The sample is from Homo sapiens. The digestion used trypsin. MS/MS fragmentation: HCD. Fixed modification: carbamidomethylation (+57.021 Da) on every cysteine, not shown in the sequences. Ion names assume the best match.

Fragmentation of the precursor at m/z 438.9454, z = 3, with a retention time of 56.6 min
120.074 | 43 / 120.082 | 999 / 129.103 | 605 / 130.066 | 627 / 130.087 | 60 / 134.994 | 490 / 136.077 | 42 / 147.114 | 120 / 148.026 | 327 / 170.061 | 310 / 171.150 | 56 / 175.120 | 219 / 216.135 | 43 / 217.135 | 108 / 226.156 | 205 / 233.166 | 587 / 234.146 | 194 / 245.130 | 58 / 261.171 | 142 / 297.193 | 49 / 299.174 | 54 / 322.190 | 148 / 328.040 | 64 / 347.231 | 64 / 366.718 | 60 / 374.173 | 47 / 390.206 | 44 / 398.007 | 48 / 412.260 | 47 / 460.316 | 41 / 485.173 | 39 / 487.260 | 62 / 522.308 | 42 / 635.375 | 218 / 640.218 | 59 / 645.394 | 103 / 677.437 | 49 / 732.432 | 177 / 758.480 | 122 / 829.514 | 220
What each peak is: y1+ 147.11; y2+ 234.15; y3+ 347.23; y4+ 460.32; y6+ 645.39; y7+ 758.48; y8+ 829.51; y1-H2O+ 129.10; y1-NH3+ 130.09; y2-H2O+ 216.14; a2+ 233.17; internal PKA 297.19; internal LGQ 299.17; internal LGQL 412.26; immonium F 120.08
Best match: LFPKALGQLISK
How sure: very high, 99%
PTMs: none | Elemental formula: C63H107N15O15 | Mass error: +5.5 ppm | Matched intensity: 47% | Bonds covered: 7 of 11 | From protein: GPI-anchor transamidase component PIGT (PIGT, Q969N2) | Residues: 68-79 | Precursor neutral mass: 1313.814 Da